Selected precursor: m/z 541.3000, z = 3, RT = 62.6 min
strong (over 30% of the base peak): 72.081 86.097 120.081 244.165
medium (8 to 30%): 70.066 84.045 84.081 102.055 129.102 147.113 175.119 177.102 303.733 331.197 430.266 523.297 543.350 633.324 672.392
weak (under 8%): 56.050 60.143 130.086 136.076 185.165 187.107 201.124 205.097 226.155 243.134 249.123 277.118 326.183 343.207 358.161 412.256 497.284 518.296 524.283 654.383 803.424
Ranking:
1) KFLEDLGFELVSPK [0.99]
PTMs: none
Molecular formula: C77H120N16O22
Bond coverage: 9 of 13
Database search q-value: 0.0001
Measured neutral mass: 1620.878 Da
Fragment assignments: Imm-P 70.066; Imm-V 72.081; Imm-E-H2O 84.045; Imm-K-NH3 84.081; Imm-L/I 86.097; Imm-E 102.055; Imm-F 120.081; y(1)-H2O+ 129.102; y(1)-NH3+ 130.086; y(1)+ 147.113; GF-CO internal 177.102; VS internal 187.107; GF internal 205.097; y(2)-H2O+ 226.155; LE internal 243.134; y(2)+ 244.165; FE-CO internal 249.123; FE internal 277.118; y(3)+ 331.197; LED internal 358.161; y(4)-H2O+ 412.256; y(4)+ 430.266; b(4)+ 518.296; y(5)+ 543.350; b(5)+ 633.324; y(6)-H2O+ 654.383; y(6)+ 672.392; b(7)+ 803.424

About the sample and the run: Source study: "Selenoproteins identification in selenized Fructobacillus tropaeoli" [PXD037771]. Sample from Fructobacillus tropaeoli. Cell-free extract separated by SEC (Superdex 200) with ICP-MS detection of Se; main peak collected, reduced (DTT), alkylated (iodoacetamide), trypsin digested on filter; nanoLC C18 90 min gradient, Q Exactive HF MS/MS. Recorded for this sample: strain: CRL 2034; material: cell-free extract; medium: MRSf; time: 24 h growth; extract: size-exclusion chromatography selenium peak fraction, trypsin digest. The digesting enzyme was trypsin. Spectra were recorded on Q Exactive HF using HCD fragmentation.